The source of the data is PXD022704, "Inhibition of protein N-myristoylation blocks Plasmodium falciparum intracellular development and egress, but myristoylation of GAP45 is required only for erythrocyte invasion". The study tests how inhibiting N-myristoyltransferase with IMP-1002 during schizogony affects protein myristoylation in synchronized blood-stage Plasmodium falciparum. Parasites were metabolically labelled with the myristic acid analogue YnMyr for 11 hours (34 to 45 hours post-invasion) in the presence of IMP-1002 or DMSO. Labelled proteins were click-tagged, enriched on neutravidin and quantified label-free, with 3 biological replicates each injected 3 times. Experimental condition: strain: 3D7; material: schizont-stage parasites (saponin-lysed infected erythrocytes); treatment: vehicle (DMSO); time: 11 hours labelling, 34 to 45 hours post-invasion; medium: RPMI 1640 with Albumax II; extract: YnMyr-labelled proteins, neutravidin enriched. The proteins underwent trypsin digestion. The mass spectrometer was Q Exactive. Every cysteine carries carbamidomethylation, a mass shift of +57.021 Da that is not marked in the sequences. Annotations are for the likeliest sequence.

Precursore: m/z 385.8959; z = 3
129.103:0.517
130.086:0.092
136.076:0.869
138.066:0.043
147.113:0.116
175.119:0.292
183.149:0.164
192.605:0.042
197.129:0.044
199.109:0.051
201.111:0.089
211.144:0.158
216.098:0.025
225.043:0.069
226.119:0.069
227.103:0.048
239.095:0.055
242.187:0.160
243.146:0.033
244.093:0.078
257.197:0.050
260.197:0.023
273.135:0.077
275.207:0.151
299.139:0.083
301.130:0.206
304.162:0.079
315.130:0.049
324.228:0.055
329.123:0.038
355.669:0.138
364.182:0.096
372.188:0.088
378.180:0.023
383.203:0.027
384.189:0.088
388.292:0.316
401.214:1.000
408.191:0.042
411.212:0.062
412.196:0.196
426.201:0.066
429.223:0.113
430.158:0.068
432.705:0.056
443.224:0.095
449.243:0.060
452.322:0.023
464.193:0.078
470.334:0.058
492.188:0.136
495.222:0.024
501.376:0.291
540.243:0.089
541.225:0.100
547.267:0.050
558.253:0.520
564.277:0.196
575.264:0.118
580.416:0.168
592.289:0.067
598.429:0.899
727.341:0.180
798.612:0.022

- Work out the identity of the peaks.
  [(147.113, "y1"), (275.207, "y2"), (388.292, "y3"), (501.376, "y4"), (598.429, "y5"), (243.146, "b2"), (372.188, "b3"), (443.224, "b4"), (558.253, "b5"), (129.103, "y1-18"), (130.086, "y1-17"), (257.197, "y2-18"), (226.119, "b2-17"), (426.201, "b4-17"), (540.243, "b5-18"), (541.225, "b5-17"), (315.130, "int NEA"), (324.228, "int PLL"), (430.158, "int NEAD"), (452.322, "int PLLK")]

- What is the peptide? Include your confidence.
  - KNEADPLLKK 99%
Probably mixed in: KYHYYPER, 3+, precursor 385.86. Ions: y1 175.119, y2 304.162, y3 401.214, b3 429.223, y4 564.277, b4 592.289, y5 727.341